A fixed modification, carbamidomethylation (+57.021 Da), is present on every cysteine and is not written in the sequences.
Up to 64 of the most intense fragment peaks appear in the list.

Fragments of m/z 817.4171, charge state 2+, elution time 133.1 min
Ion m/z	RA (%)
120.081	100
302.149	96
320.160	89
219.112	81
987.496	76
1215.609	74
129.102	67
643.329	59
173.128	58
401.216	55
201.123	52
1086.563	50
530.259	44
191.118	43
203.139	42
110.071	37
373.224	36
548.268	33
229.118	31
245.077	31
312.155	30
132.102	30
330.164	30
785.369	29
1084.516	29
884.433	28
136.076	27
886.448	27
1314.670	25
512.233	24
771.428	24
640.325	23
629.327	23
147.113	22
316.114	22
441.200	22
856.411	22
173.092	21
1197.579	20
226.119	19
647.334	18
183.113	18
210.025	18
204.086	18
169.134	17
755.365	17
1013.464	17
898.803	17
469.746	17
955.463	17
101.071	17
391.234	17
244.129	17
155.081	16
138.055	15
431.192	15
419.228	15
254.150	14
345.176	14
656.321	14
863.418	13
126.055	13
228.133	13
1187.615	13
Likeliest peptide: FATVEVTDKPVDEAL (confidence 99%)
Modified residues: none | Chemical formula: C73H116N16O26 | Mass error: -3.1 ppm | Cleavages seen: 10 of 14 | Protein's organism: Homo sapiens | Measured neutral mass: 1632.820 Da | Termini: one end was not made by the enzyme | Order taken from the database: F1-A2, P10-E13
Matched peaks:
132.102	y1 +L
203.139	y2 +A
643.329	y6
771.428	y7 +K
886.448	y8 +D
987.496	y9 +T
1086.563	y10 +V
1215.609	y11 +E
1314.670	y12 +V
219.112	b2 +FA
320.160	b3 +T
419.228	b4 +V
548.268	b5 +E
647.334	b6 +V
863.418	b8 +TD
302.149	b3-H2O
401.216	b4-H2O
530.259	b5-H2O
629.327	b6-H2O
191.118	a2
391.234	a4
155.081	internal AT-H2O
173.092	internal AT
173.128	internal TV-CO
183.113	internal TV-H2O
201.123	internal TV
229.118	internal VE
244.129	internal DK
245.077	internal DE
312.155	internal PVD
316.114	internal DEA
330.164	internal TVE
345.176	internal TDK
441.200	internal PVDE
512.233	internal PVDEA
120.081	imm. F

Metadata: Organism(s): Homo sapiens. Sample conditions: material: brain; extract: sarkosyl-insoluble fraction; method: label-free LC-MS/MS, Q Exactive Plus. The proteins were cleaved with trypsin. Ion dissociation was performed by HCD.